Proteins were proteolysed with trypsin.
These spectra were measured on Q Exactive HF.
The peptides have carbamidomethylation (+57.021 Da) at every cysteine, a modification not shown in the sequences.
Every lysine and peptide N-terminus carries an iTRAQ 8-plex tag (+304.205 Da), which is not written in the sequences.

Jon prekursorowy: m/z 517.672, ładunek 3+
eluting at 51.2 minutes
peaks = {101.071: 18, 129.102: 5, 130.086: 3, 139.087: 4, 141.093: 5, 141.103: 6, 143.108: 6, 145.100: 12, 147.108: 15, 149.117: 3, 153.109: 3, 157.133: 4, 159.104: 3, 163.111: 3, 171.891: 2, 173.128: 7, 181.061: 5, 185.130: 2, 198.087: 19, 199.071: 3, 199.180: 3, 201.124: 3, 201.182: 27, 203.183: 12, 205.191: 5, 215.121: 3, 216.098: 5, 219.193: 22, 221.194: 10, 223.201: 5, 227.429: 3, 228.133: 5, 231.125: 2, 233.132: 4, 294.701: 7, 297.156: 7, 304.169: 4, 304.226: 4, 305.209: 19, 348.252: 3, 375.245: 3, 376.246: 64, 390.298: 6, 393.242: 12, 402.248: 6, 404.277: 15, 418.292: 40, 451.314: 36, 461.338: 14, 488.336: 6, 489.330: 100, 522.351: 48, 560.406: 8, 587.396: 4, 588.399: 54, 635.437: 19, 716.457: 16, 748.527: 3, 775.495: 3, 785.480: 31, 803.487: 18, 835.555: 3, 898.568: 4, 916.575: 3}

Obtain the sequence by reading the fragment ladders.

A precursor at m/z 517.672 with charge 3+ means a neutral mass of 1549.994 Da.

y-ion ladder, read starting at the C-terminus, from H2O plus a proton (19.018):
y1 451.314: +432.296 = K(+304.21)
y2 522.351: +71.037 = A
y3 635.437: +113.086 = L/I
y4 748.527: +113.090 = L/I
y5 835.555: +87.028 = S
Mass difference, last y ion to MH+: 715.45 = unidentified residues

The b series is read from the N-terminus and starts from a proton (1.007):
b1 376.246: +375.239 = A with the terminal +304.21
b2 489.330: +113.084 = L/I
b3 588.399: +99.069 = V
b4 716.457: +128.058 = Q
b5 803.487: +87.030 = S
b6 916.575: +113.088 = L/I
What is left from the last b ion to MH+ less water: 616.42 = unidentified residues

This spectrum was matched to ALVQSLLAK, which has a computed mass of 1550.002 Da. The steps do not tell L from I, so the letters chosen there are not shown by the ladders.

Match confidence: confident, 99%
Identified fragments: 101.071: Imm-Q | 173.128: internal SL-CO | 198.087: internal QS-H2O | 201.124: internal SL | 216.098: internal QS | 228.133: internal VQ | 305.209: intact tag | 348.252: a1 | 376.246: b1 | 451.314: y1 | 461.338: a2 | 489.330: b2 | 522.351: y2 | 560.406: a3 | 588.399: b3 | 635.437: y3 | 716.457: b4 | 748.527: y4 | 775.495: a5 | 785.480: b5-H2O | 803.487: b5 | 835.555: y5 | 898.568: b6-H2O | 916.575: b6